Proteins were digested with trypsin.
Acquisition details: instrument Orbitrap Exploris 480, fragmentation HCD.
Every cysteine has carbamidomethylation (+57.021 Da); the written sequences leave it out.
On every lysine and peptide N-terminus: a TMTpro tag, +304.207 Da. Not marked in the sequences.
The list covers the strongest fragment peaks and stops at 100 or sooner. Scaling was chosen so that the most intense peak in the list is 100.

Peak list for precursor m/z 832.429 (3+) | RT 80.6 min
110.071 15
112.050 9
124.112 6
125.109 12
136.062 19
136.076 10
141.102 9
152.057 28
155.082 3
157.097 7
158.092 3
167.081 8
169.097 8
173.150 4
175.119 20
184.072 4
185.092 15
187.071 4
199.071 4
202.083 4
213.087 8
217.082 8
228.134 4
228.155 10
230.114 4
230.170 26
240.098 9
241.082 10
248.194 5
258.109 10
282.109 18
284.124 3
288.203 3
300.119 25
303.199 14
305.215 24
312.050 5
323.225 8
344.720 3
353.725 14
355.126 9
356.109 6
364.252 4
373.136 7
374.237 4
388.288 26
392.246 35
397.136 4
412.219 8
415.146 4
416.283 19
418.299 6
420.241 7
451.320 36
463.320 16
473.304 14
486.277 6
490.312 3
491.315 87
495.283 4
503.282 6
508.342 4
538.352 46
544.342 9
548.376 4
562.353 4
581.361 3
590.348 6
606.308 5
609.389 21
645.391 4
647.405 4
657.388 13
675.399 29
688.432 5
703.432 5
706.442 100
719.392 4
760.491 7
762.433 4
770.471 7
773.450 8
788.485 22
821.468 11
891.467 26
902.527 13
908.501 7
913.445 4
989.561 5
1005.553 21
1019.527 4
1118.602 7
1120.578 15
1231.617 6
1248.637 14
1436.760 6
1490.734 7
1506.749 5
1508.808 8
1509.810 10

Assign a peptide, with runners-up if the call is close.
SVPSLNSEQEDPSDPASK [0.99]

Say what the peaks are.
y4 (706.442), b2 (491.315), y2 (538.352), y1 (451.320), b1 (392.246), b4 (675.399), y6-NH3 (891.467), int(DPS) (300.119), whole tag (305.215), b5 (788.485), y7 (1005.553), y3 (609.389), int(DPS-H2O) (282.109), a2 (463.320), int(PS) (185.092), y8 (1120.578), y4^2 (353.725), b2-H2O (473.304), b6 (902.527), b4-H2O (657.388), y5 (821.468), int(EQ) (258.109), int(QED-H2O) (355.126), int(EQ-H2O) (240.098), int(PA-CO) (141.102), int(PA) (169.097), int(DP) (213.087), int(SE) (217.082), int(PS-H2O) (167.081), int(PSLN) (412.219), b8 (1118.602), b5-H2O (770.471), y6 (908.501), b11 (1490.734), a5 (760.491), int(QED) (373.136), int(PS-CO) (157.097), y7^2 (503.282), y9-H2O (1231.617), b7 (989.561), y4-H2O (688.432), a4 (647.405), int(LN) (228.134), int(NS-H2O) (184.072), a1 (364.252), int(DPSD) (415.146), int(EQ-CO) (230.114), int(SE-H2O) (199.071), int(NS) (202.083), int(DPA) (284.124), y4-H2O^2 (344.720)

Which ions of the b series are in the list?
b1, b2, b4, b5, b6, b7, b8 and b11.